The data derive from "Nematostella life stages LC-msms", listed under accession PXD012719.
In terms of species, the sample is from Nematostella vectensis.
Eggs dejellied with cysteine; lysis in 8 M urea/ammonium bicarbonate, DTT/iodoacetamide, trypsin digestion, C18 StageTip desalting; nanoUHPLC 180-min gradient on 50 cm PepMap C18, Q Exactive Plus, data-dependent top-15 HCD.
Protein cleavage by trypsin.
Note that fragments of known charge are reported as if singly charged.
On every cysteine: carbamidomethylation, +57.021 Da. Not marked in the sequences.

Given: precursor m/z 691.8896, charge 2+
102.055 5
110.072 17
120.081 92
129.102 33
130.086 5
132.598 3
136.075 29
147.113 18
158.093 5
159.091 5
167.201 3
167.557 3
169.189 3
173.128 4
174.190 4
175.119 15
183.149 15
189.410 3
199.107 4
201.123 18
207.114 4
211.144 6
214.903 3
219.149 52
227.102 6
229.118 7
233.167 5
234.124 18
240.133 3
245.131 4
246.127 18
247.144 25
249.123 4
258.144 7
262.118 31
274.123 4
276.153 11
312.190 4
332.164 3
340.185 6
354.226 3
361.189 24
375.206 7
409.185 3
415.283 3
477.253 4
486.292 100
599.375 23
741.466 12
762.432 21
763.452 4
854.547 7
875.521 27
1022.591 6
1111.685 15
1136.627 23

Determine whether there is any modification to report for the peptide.
No modifications to list.

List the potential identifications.
VFNFLYLPIEK
Match probability: 99%

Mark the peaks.
102.055	imm. E
120.081	imm. F
129.102	y(1)-18
130.086	y(1)-17
136.075	imm. Y
147.113	y(1)
183.149	internal-LP-28
211.144	internal-LP
219.149	a(2)
234.124	internal-FN-28
247.144	b(2)
258.144	y(2)-18
262.118	internal-FN
276.153	y(2)
340.185	internal-PIE
361.189	b(3)
409.185	internal-FNF
486.292	y(4)
599.375	y(5)
762.432	y(6)
875.521	y(7)
1022.591	y(8)
1136.627	y(9)

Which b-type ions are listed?
b2 and b3.

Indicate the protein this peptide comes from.
C2 domain-containing protein (NEMVEDRAFT_v1g98802, A7RZG6), residues 1660 to 1670.

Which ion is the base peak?
That's y(4) at m/z 486.292, in other words the last 4 residues (PIEK), charge 1+.